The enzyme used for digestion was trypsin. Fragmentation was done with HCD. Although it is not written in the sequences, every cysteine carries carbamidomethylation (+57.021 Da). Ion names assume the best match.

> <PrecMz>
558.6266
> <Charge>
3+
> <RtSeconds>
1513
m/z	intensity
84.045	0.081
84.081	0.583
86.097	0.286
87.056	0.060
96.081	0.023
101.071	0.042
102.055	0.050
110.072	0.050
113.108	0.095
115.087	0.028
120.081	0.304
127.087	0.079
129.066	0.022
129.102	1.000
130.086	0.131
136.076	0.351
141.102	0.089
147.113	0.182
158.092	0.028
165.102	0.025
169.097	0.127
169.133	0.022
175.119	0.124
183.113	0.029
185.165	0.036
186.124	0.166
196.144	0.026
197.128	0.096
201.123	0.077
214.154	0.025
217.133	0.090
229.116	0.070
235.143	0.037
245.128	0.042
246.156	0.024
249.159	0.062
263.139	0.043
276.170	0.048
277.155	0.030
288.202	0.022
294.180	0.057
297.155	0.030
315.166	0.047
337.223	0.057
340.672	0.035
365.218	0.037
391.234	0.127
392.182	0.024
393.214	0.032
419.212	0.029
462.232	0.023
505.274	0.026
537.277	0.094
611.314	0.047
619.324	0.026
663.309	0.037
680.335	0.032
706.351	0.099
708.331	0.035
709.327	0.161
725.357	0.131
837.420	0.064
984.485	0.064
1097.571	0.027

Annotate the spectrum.
175.119 [y1 +R]; 246.156 [y2 +A]; 537.277 [y4 +QY]; 709.327 [y6 +GD]; 837.420 [y7 +K]; 419.212 [y7²⁺]; 984.485 [y8 +F]; 1097.571 [y9 +L]; 186.124 [b2 +GK]; 315.166 [b3 +E]; 158.092 [y1-NH3]; 169.097 [b2-NH3]; 297.155 [b3-H2O]; 706.351 [b12-NH3²⁺]; 392.182 [internal EVY]; 84.045 [imm E-H2O]; 84.081 [imm K-NH3]; 86.097 [imm L/I]; 101.071 [imm Q]; 102.055 [imm E]; 120.081 [imm F]; 136.076 [imm Y]

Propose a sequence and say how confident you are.
* GKEVYLFKGDQYAR (99%)

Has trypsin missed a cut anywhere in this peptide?
Yes, 2: after K2 and K8.

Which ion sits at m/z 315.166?
The annotation at m/z 315.166 is b3, which stands for the first 3 residues (GKE), charge 1+.